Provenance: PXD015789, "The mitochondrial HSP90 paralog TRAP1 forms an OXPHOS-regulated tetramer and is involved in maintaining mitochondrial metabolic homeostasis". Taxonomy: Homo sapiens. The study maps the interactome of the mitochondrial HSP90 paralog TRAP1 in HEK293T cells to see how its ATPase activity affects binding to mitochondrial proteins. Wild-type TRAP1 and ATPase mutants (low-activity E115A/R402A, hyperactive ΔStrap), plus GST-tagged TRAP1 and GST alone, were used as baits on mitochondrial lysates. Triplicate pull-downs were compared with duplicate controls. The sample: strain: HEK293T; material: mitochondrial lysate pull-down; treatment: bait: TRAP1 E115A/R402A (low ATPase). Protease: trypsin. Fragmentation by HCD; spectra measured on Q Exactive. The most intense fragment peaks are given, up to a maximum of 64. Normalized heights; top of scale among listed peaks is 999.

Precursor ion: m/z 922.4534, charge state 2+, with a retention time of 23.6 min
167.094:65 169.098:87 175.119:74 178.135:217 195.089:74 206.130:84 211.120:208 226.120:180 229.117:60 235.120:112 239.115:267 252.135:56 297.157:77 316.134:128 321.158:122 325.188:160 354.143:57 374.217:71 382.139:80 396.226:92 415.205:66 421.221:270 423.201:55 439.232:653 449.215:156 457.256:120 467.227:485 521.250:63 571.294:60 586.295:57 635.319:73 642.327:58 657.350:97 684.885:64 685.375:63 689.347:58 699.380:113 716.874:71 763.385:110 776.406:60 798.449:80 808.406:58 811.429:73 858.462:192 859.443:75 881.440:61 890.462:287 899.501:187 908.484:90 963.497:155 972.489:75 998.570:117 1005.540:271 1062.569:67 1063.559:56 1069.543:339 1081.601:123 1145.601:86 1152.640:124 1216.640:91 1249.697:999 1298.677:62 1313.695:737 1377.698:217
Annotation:
1313.70  y13-CH4SO
439.23  a4
467.23  b4
890.46  prec-CH4SO++
1377.70  y13
899.50  y9-CH4SO
449.22  b4-H2O
963.50  y9
457.26  y5-CH4SO
998.57  y10-CH4SO
699.38  y7-CH4SO
763.39  y7
657.35  y13-CH4SO++
1216.64  y12-CH4SO
1145.60  y11-CH4SO
798.45  y8-CH4SO
175.12  y1
635.32  b6
374.22  y4
1062.57  y10
521.25  y5
776.41  y15-CH4SO++
229.12  b2
808.41  y15++
689.35  y13++
586.30  y6-CH4SO
Sequence: LDTHPAM[Oxidation]VTVLEM[Oxidation]GAAR [99%]
PTMs: oxidation on M7 and oxidation on M13
Elemental formula: C77H130N22O26S2
Theoretical neutral mass: 1842.8968 Da
Error: -2.5 ppm
Observed mass: 1842.892 Da